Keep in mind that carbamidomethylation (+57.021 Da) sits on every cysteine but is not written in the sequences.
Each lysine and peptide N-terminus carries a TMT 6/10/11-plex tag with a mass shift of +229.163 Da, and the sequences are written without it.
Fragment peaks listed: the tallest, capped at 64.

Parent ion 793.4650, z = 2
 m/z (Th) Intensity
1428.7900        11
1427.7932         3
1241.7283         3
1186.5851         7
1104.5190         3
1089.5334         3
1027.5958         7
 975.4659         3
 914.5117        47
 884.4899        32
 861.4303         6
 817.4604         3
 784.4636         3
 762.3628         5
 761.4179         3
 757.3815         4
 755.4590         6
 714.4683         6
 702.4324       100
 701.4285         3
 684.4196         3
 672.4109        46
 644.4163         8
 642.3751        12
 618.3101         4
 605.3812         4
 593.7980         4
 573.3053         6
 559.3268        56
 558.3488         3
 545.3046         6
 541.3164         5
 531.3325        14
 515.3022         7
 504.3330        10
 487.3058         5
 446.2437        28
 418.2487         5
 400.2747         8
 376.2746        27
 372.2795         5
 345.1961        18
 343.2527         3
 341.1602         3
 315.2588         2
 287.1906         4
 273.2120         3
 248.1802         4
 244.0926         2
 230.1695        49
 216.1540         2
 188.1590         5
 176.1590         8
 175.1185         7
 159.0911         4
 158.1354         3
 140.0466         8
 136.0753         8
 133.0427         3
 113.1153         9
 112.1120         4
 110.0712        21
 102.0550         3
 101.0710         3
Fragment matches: {"immonium Q": 101.0710, "intact tag": 230.1695, "b1": 345.1961, "y1": 376.2746, "a2": 418.2487, "b2": 446.2437, "y2-NH3": 487.3058, "y2": 504.3330, "a3": 531.3325, "b3-H2O": 541.3164, "b3": 559.3268, "y3": 605.3812, "a4": 644.4163, "b4": 672.4109, "y4-H2O": 684.4196, "y4": 702.4324, "parent-H2O^2+": 784.4636, "y5": 817.4604, "b6": 884.4899, "y6": 914.5117, "y7": 1027.5958, "y9": 1241.7283}
Best candidate: DTIIPDPTQK (confidence 99%)
Formula: C65[13C]8H122N14[15N]2O22 | Monoisotopic mass: 1584.9129 Da | Error: +1.6 ppm | Cleavages seen: 9 of 9 | Observed mass: 1584.915 Da

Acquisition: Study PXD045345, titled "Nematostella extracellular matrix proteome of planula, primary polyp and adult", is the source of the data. Species: Nematostella vectensis. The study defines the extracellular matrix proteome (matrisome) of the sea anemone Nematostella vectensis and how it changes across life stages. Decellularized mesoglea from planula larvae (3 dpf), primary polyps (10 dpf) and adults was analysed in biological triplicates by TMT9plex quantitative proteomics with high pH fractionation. Recorded for this sample: material: decellularized mesoglea (extracellular matrix). Enzymatic digestion was performed using trypsin. The mass spectrometer was Q Exactive.